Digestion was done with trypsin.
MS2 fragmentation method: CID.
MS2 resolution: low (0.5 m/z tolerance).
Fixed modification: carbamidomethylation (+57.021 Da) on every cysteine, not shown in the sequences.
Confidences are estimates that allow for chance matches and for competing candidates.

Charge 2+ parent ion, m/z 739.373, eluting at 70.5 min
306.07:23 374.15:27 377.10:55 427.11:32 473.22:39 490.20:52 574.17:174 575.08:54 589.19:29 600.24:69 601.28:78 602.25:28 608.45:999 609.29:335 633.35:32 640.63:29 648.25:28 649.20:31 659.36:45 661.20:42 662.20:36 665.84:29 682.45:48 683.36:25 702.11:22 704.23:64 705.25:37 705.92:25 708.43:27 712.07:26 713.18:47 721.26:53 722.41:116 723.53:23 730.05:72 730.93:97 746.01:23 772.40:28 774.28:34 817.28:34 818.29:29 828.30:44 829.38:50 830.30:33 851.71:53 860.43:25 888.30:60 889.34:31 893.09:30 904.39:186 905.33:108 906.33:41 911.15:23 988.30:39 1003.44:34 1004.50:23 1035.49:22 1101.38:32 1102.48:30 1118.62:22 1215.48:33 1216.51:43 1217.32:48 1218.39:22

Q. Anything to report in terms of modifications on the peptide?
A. No, none to report.

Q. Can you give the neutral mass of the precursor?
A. From (m/z − 1.00728) × 2 we get 1476.731 Da.

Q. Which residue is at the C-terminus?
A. The residue is arginine (R).

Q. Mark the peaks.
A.
306.07 y2
377.10 y3
490.20 y4
589.19 y5
704.23 y6
817.28 y7
904.39 y8
1003.44 y9
1215.48 y11
608.45 y11^2
574.17 b5
661.20 b6
774.28 b7
889.34 b8
988.30 b9
1101.38 b10
473.22 y4-NH3
575.08 b5+i
705.25 y6+i
905.33 y8+i
1004.50 y9+i

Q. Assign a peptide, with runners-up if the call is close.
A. {"FDPDVSLDVIAMR": 0.99}